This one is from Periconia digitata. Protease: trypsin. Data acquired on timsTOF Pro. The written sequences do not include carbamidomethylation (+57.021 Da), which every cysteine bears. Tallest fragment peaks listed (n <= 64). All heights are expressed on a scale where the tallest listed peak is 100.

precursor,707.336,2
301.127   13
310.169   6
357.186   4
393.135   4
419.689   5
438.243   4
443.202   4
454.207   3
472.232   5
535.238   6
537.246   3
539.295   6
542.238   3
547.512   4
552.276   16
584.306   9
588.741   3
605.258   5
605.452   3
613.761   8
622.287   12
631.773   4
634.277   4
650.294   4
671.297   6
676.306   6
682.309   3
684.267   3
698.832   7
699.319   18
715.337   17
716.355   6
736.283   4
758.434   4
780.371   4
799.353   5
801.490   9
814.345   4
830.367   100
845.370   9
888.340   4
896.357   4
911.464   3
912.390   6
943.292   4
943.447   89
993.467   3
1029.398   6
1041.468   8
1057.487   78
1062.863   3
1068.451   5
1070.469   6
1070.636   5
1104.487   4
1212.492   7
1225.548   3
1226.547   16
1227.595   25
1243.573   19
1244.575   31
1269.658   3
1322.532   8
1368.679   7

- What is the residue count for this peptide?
  Number of residues: 11.

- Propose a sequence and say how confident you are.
  AVWNLDYNQYK
Confidence: 99%
Competing matches: none found

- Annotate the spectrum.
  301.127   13 WN internal
310.169   6 none
357.186   4 b(3)
393.135   4 none
419.689   5 none
438.243   4 none
443.202   4 none
454.207   3 b(4)-NH3
472.232   5 y(7)++
535.238   6 none
537.246   3 none
539.295   6 none
542.238   3 none
547.512   4 none
552.276   16 y(4)
584.306   9 none
588.741   3 none
605.258   5 none
605.452   3 none
613.761   8 none
622.287   12 y(9)++
631.773   4 none
634.277   4 none
650.294   4 none
671.297   6 none
676.306   6 none
682.309   3 b(6)-NH3
684.267   3 none
698.832   7 precursor-NH3++
699.319   18 none
715.337   17 y(5)
716.355   6 none
736.283   4 none
758.434   4 none
780.371   4 none
799.353   5 none
801.490   9 none
814.345   4 none
830.367   100 y(6)
845.370   9 b(7)-NH3
888.340   4 none
896.357   4 none
911.464   3 none
912.390   6 none
943.292   4 none
943.447   89 y(7)
993.467   3 none
1029.398   6 none
1041.468   8 none
1057.487   78 y(8)
1062.863   3 none
1068.451   5 none
1070.469   6 none
1070.636   5 none
1104.487   4 none
1212.492   7 none
1225.548   3 y(9)-H2O
1226.547   16 y(9)-NH3
1227.595   25 none
1243.573   19 y(9)
1244.575   31 none
1269.658   3 none
1322.532   8 none
1368.679   7 none

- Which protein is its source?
  Glycerol-3-phosphate dehydrogenase (PDIGIT_LOCUS11797, A0A9W4UMG5), residues 160 to 170.

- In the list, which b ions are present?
  b3.

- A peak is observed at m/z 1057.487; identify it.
  It is y(8) at m/z 1057.487: the last 8 residues (NLDYNQYK), charge 1+.

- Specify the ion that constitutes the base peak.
  The m/z 830.367 peak is y(6), meaning the last 6 residues (DYNQYK), charge 1+.